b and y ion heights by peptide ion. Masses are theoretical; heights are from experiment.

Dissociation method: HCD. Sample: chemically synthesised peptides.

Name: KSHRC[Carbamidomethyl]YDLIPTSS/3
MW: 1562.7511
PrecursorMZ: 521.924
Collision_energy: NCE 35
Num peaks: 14
106.050 330 y1
193.082 380 y2
216.134 30 b2
294.130 20 y3
391.182 120 y4
416.698 20 b6²⁺
474.211 390 b7²⁺
530.753 999 b8²⁺
587.295 989 b9²⁺
635.822 60 b10²⁺
686.346 50 b11²⁺
947.415 110 b7
1060.499 160 b8
1173.583 150 b9

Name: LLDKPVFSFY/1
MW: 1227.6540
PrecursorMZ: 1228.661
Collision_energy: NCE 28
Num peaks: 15
227.175 50 b2
329.150 40 y2
342.202 120 b3
416.182 20 y3
470.297 140 b4
563.250 50 y4
567.350 110 b5
666.419 490 b6
759.371 999 y6
813.487 559 b7
887.466 230 y7
900.519 380 b8
1002.493 170 y8
1047.587 460 b9
1115.577 30 y9

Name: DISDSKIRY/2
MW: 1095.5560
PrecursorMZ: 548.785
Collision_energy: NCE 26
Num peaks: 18
182.081 480 y1
229.118 270 b2
316.150 40 b3
333.700 50 y5²⁺
338.182 70 y2
391.214 40 y6²⁺
431.177 40 b4
434.730 799 y7²⁺
451.266 90 y3
458.248 200 b8²⁺
491.272 300 y8²⁺
518.209 20 b5
579.361 80 y4
666.393 230 y5
759.388 40 b7
781.420 220 y6
868.452 999 y7
915.489 460 b8

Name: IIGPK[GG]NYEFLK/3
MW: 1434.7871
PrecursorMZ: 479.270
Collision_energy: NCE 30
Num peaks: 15
147.113 480 y1
204.136 30 y3²⁺
227.175 280 b2
260.197 310 y2
284.197 40 b3
407.265 260 y3
528.280 30 y7²⁺
536.308 190 y4
576.806 739 y8²⁺
605.317 999 y9²⁺
661.859 290 y10²⁺
699.371 180 y5
813.414 290 y6
1055.552 50 y7
1152.605 30 y8